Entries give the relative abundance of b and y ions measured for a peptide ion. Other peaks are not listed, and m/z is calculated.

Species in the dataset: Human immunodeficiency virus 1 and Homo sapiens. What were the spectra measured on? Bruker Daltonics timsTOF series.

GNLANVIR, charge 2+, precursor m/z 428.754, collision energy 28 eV
572.35/999 = y5
501.31/856 = y4
685.44/643 = y6
356.19/544 = b4
288.20/247 = y2
387.27/193 = y3
285.16/163 = b3

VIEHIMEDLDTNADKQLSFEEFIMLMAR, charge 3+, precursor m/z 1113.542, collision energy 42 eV
1303.11/999 = b22^2
377.20/957 = y3
1072.53/935 = y18^2
479.26/861 = b4
1027.00/808 = b18^2
1022.01/755 = y17^2
1010.52/659 = y8
926.94/595 = b16^2
929.47/553 = y15^2
1286.63/553 = y10
871.95/531 = y14^2
1296.61/500 = b11
1359.65/500 = b23^2
983.48/478 = b17^2
1486.74/468 = y12
490.28/457 = y4
570.28/457 = y9^2
1186.58/457 = y20^2
1374.14/457 = y23^2
592.35/446 = b5
621.32/446 = y5
1130.04/436 = y19^2
1165.05/425 = b20^2
862.91/414 = b15^2
967.46/414 = b8
881.47/393 = y7
1195.57/393 = b10
964.98/383 = y16^2
807.90/372 = y13^2
1100.53/372 = b19^2
1430.68/372 = y24^2
723.39/361 = b6
852.43/361 = b7
246.16/351 = y2
1244.10/351 = y21^2
734.41/330 = y6
1139.56/330 = y9
1229.58/330 = b21^2
1080.54/308 = b9
1373.66/308 = y11
1582.75/287 = b27^2
1596.72/266 = b14

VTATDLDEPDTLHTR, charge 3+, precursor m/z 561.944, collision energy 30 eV
968.48/999 = y8
542.26/902 = y9^2
420.22/833 = y7^2
276.17/819 = y2
706.84/791 = y12^2
792.88/624 = y14^2
742.35/611 = y13^2
413.23/583 = y3
742.38/583 = y6
627.36/541 = y5
755.36/527 = b14^2
656.31/513 = y11^2
1083.51/486 = y9
526.31/472 = y4
839.44/472 = y7
704.83/458 = b13^2
598.80/402 = y10^2

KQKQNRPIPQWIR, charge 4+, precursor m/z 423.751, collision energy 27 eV
602.34/999 = y4
440.76/679 = b7^2
545.83/606 = b9^2
474.28/586 = y3
609.86/546 = b10^2
812.48/493 = y6
350.20/460 = y5^2
497.30/446 = b8^2
385.26/413 = b3
590.34/380 = y9^2
993.60/380 = b8
654.37/320 = y10^2
257.16/306 = b2
392.23/286 = b6^2
699.39/280 = y5
627.36/273 = b5
783.46/266 = b6
288.20/246 = y2
533.32/246 = y8^2
406.74/240 = y6^2

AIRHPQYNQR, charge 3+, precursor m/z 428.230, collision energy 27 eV
341.23/999 = b3
580.28/645 = y4
490.76/635 = b8^2
478.29/603 = b4
805.40/541 = y6
549.78/489 = y8^2
606.32/468 = y9^2
403.20/385 = y6^2
417.22/385 = y3
703.40/385 = b6
708.34/343 = y5

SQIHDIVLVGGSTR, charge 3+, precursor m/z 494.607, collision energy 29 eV
466.24/999 = b4
694.35/938 = b6
793.42/816 = b7
276.17/804 = y2
477.24/670 = y5
576.31/658 = y6
581.27/634 = b5
329.18/609 = b3
451.28/609 = y9^2
906.50/475 = b8
577.32/390 = y11^2
420.22/353 = y4
689.39/341 = y7

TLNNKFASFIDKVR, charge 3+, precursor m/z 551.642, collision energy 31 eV
517.31/999 = y4
541.80/902 = y9^2
630.39/716 = y5
1082.60/541 = y9
626.32/483 = b11^2
432.75/438 = y7^2
935.53/438 = y8
315.70/400 = y5^2
605.85/387 = y10^2
719.89/387 = y12^2
789.43/380 = b7
259.16/374 = y4^2
468.27/354 = y8^2
215.14/316 = b2
718.39/297 = b6
776.44/297 = y13^2
1023.53/284 = b9
1210.69/277 = y10
389.23/271 = y6^2
443.22/271 = b4
329.18/251 = b3
662.87/251 = y11^2
876.46/245 = b8
402.28/226 = y3
571.32/226 = b5
777.46/206 = y6
274.19/200 = y2
864.49/187 = y7

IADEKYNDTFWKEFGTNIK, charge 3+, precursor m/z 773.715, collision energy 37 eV
475.22/999 = b8^2
808.42/872 = y7
685.86/672 = y11^2
679.38/648 = y6
468.76/557 = y8^2
922.93/533 = b15^2
1103.53/509 = y18^2
800.39/466 = y13^2
743.37/442 = y12^2
945.97/442 = y15^2
894.42/406 = b14^2
936.51/406 = y8
973.45/394 = b16^2
1010.49/363 = y16^2
1068.01/363 = y17^2
525.74/357 = b9^2
834.40/345 = b7
1122.59/345 = y9
561.80/315 = y9^2
756.36/315 = b12^2
720.36/309 = b6
374.24/297 = y3
404.71/291 = y7^2
1030.47/291 = b17^2
238.15/285 = y4^2
692.31/279 = b11^2
881.93/260 = y14^2
1197.54/260 = b10
300.16/230 = b3
820.88/230 = b13^2
260.20/212 = y2
557.29/206 = b5
1050.47/206 = b9
429.20/200 = b4
949.43/194 = b8
635.33/164 = y10^2
532.31/151 = y5
1087.02/139 = b18^2
1383.62/133 = b11